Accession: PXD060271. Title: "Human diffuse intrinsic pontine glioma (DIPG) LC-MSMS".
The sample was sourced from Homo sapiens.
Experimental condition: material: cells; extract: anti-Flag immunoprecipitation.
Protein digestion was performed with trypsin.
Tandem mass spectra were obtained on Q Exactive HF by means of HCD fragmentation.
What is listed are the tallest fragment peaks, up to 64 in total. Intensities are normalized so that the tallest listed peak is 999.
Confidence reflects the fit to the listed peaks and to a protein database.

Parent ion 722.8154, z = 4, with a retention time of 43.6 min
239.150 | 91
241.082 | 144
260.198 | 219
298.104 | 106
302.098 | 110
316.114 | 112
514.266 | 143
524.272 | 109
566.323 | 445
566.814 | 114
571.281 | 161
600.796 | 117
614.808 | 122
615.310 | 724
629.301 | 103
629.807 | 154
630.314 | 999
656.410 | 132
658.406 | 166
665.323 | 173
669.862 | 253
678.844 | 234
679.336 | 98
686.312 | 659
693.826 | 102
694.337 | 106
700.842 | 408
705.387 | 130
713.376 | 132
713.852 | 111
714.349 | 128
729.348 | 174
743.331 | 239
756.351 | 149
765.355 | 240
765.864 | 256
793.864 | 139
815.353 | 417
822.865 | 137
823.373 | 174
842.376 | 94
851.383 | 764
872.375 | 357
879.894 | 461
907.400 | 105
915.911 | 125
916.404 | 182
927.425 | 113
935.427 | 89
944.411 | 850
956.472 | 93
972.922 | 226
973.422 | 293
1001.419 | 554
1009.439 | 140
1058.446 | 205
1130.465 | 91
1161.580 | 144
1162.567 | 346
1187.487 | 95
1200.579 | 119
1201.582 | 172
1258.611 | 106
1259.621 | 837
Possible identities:
#1 VREEGDEEGEGDEAE(cam)DEEQRGPELK: 15%
#2 VREEGDEE(cam)GEGDEAEDEEQRGPELK: 15%
#3 VREEGDE(cam)EGEGDEAEDEEQRGPELK: 15%
#4 VREEGDEEGEGDE(cam)AEDEEQRGPELK: 10%
The peaks do not settle the modification site.
Identified fragments under the best match:
* 239.15 = b2-NH3
* 260.20 = y2
* 298.10 = int. EEG-H2O
* 302.10 = int. EGD
* 316.11 = int. EEG
* 514.27 = b4
* 571.28 = b5
* 600.80 = y10^2+
* 686.31 = b6
* 693.83 = y11^2+
* 729.35 = y12^2+
* 793.86 = y13^2+
* 815.35 = b7
* 842.38 = y14-H2O^2+
* 851.38 = y14^2+
* 879.89 = y15^2+
* 916.40 = a8
* 944.41 = b8
* 972.92 = y17^2+
* 973.42 = a9
* 1001.42 = b9
* 1130.47 = b10
* 1187.49 = b11
* 1200.58 = y10
* 1201.58 = y10 isotope